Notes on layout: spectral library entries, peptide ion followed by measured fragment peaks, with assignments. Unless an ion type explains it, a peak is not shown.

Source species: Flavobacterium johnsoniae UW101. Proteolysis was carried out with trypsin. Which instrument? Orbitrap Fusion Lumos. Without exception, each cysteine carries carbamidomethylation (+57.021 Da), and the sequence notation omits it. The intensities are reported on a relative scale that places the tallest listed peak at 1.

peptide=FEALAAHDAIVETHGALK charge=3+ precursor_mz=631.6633
157.132:0.15 = int. AL-CO
185.127:0.11 = int. AL
209.102:0.07 = int. AH
249.122:1.00 = a2
253.092:0.11 = int. HD
256.165:0.13 = int. ALA
260.195:0.13 = y2
277.117:0.70 = b2
324.129:0.14 = int. AHD
348.153:0.29 = b3
388.254:0.23 = y4
395.165:0.16 = int. AAHD
525.312:0.18 = y5
626.358:0.21 = y6
645.841:0.27 = y12++
681.359:0.11 = y13++
708.363:0.08 = y14-NH3++
716.877:0.18 = y14++
737.387:0.09 = y7-H2O
755.402:0.31 = y7
773.418:0.07 = y15++
773.921:0.10 = y15++ iso1
808.936:0.48 = y16++
854.467:0.34 = y8
864.454:0.06 = y17-H2O++
873.459:0.08 = y17++
873.963:0.10 = y17++ iso1
926.430:0.25 = b9
967.551:0.28 = y9
1038.588:0.26 = y10
1153.613:0.38 = y11
1290.667:0.15 = y12
Assignment confidence: 99%

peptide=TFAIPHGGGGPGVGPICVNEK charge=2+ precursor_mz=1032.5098
207.123:0.14 = int. PH-CO
221.127:0.39 = a2
232.110:0.08 = int. CV-CO
235.118:0.46 = int. PH
244.092:0.06 = int. NE
249.122:0.88 = b2
258.143:0.12 = y2-H2O
260.105:0.06 = int. CV
268.164:0.05 = int. GPI
276.154:0.11 = y2
292.139:0.10 = int. PHG
320.159:1.00 = b3
373.170:0.17 = y3-NH3
374.148:0.08 = int. CVN
390.196:0.34 = y3
406.180:0.06 = int. PHGGG
428.195:0.06 = int. GPIC
463.202:0.17 = int. PHGGGG
489.264:0.14 = y4
632.269:0.05 = y5-NH3
649.294:0.31 = y5
767.870:0.13 = y16++
807.391:0.06 = y17-H2O++
816.396:0.22 = y17++
859.429:0.20 = y7
895.439:0.08 = b10
899.425:0.08 = y8-NH3
916.449:0.55 = y8
1015.518:0.06 = y9
1049.508:0.07 = b12
1120.581:0.07 = a13
1148.575:0.15 = b13
1169.589:0.28 = y11
1205.596:0.15 = b14
1226.610:0.09 = y12
1283.631:0.07 = y13
1340.649:0.11 = y14
1397.670:0.34 = y15
1534.727:0.06 = y16
1535.732:0.07 = y16 iso1
1631.780:0.28 = y17
Assignment confidence: 99%

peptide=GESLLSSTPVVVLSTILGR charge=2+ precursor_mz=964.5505
159.075:0.03 = a2
173.127:0.06 = int. SL-CO
175.118:0.04 = y1
187.070:0.10 = b2
197.126:0.02 = int. PV
199.179:0.03 = int. LL-CO
201.122:0.10 = int. SL
227.174:0.03 = int. LL
232.139:0.04 = y2
256.091:0.21 = b3-H2O
274.102:0.17 = b3
296.195:0.10 = int. PVV
345.222:0.05 = y3
359.190:0.05 = a4
369.174:0.14 = b4-H2O
387.185:0.04 = b4
395.259:0.03 = int. PVVV
458.308:0.03 = y4
559.354:0.04 = y5
646.383:0.07 = y6
759.467:0.11 = y7
858.536:0.16 = y8
957.604:0.11 = y9
1135.721:0.03 = y11-H2O
1136.703:0.04 = y11-NH3
1153.722:1.00 = y11
1254.767:0.17 = y12
1341.798:0.23 = y13
1410.825:0.04 = y14-H2O
1411.829:0.05 = y14-H2O iso1
1428.830:0.49 = y14
1541.915:0.12 = y15
1542.917:0.12 = y15 iso1
Assignment confidence: 99%

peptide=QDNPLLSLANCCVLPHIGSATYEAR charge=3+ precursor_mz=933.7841
173.127:0.02 = int. LS-CO
175.118:0.04 = y1
183.148:0.08 = int. PL-CO
201.122:0.03 = int. LS
211.143:0.08 = int. PL
212.102:0.02 = int. NP
226.081:0.04 = b2-H2O
227.065:0.06 = b2-NH3
230.076:0.02 = int. DN
235.118:0.10 = int. PH
244.091:0.10 = b2
246.155:0.11 = y2
275.079:0.03 = int. NC
324.226:0.03 = int. PLL
325.185:0.04 = int. NPL
340.123:0.07 = b3-H2O
341.107:0.15 = b3-NH3
346.116:0.02 = int. ANC
348.201:0.02 = int. LPH
358.134:0.10 = b3
411.257:0.02 = int. PLLS
420.135:0.03 = int. CCV
435.109:0.04 = int. NCC
438.160:0.14 = b4-NH3
455.186:0.03 = b4
534.176:0.02 = int. NCCV
538.258:0.02 = y4
550.258:0.03 = b5-H2O
551.244:0.06 = b5-NH3
552.772:0.02 = y10++
568.269:0.03 = b5
601.297:0.04 = y11++
639.304:0.03 = y5
663.342:0.02 = b6-H2O
664.331:0.03 = b6-NH3
710.343:0.03 = y6
797.376:0.04 = y7
854.395:0.34 = y8
959.944:0.02 = y17++
967.479:0.21 = y9
1060.000:0.02 = y19++
1060.501:0.03 = y19++ iso1
1104.536:0.09 = y10
1183.577:0.04 = y11-H2O
1184.568:0.07 = y11-NH3
1201.588:1.00 = y11
1314.671:0.20 = y12
1413.740:0.06 = y13
1573.768:0.04 = y14
1733.797:0.02 = y15
1847.841:0.03 = y16
Assignment confidence: 99%

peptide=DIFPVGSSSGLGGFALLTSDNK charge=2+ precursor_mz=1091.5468
169.133:0.76 = int. PV-CO
197.127:0.30 = int. PV
201.122:1.00 = a2
217.133:0.15 = int. FP-CO
229.117:0.75 = b2
244.128:0.20 = y2-NH3
245.127:0.23 = int. FP
254.149:0.37 = int. PVG
261.154:0.56 = y2
333.154:0.08 = int. GGFA
341.181:0.22 = int. PVGS
344.196:0.12 = int. FPV
358.174:0.13 = b3-H2O
376.183:0.32 = b3
401.216:0.12 = int. FPVG
428.211:0.10 = int. PVGSS
463.213:0.45 = y4
473.239:0.15 = b4
546.251:0.10 = y5-H2O
564.260:0.93 = y5
660.317:0.09 = y6-NH3
677.343:0.75 = y6
790.425:0.47 = y7
861.464:0.37 = y8
903.961:0.10 = y19++
1008.533:0.15 = y9
1065.551:0.33 = y10
1122.573:0.84 = y11
1235.651:0.10 = y12
1292.674:0.24 = y13
1379.707:0.23 = y14
1466.740:0.22 = y15
1553.776:0.13 = y16
1610.790:0.40 = y17
1806.921:0.08 = b19
Assignment confidence: 99%